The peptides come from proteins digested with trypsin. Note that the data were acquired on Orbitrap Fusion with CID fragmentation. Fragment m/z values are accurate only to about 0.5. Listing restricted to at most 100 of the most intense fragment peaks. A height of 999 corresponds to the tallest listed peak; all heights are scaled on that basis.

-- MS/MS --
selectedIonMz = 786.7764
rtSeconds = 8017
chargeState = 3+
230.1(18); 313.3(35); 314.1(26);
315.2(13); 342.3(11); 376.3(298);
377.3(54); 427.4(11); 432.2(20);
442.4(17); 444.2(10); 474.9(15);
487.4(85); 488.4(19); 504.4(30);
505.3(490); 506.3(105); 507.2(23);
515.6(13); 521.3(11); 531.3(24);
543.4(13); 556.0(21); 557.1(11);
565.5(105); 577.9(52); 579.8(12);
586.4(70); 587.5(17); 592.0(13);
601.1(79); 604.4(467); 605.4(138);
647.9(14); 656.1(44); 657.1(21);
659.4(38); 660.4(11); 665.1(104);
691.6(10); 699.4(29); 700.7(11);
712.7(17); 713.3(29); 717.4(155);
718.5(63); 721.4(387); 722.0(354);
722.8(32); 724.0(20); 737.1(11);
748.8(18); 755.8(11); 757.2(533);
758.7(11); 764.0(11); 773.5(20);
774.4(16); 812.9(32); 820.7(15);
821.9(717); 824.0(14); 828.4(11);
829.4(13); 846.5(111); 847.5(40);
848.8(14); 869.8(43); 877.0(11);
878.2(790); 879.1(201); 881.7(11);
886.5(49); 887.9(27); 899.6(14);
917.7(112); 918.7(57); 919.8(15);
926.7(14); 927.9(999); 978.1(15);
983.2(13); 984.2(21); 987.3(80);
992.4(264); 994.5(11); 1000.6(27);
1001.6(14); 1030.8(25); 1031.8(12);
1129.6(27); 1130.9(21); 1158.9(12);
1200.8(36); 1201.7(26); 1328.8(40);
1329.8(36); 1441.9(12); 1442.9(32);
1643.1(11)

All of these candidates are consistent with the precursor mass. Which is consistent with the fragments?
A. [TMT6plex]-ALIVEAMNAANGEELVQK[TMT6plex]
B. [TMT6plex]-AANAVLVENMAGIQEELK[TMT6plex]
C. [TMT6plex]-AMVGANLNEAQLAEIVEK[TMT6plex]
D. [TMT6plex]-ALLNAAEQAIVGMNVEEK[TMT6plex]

Answer: C

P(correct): 0.99
Ion assignments: 927.9 is b16²⁺, 878.2 is b15²⁺, 821.9 is b14²⁺, 757.2 is b13²⁺, 505.3 is y2, 604.4 is y3, 721.4 is b12²⁺, 376.3 is y1, 992.4 is b17²⁺, 717.4 is y4, 605.4 is y3+i, 917.7 is y6, 846.5 is y5, 565.5 is b9²⁺, 506.3 is y2+i, 665.1 is b11²⁺, 487.4 is y2-H2O, 601.1 is b10²⁺, 586.4 is y3-H2O, 718.5 is y4+i, 918.7 is y6+i, 377.3 is y1+i, 886.5 is b7, 847.5 is y5+i, 1328.8 is b11, 659.4 is b5, 1329.8 is b11+i, 1200.8 is b10, 699.4 is y4-H2O, 1129.6 is b9, 1000.6 is b8, 1201.7 is b10+i, 531.3 is b3, 773.5 is b6, 488.4 is y2-H2O+i, 587.5 is y3-H2O+i, 1001.6 is b8+i, 660.4 is b5+i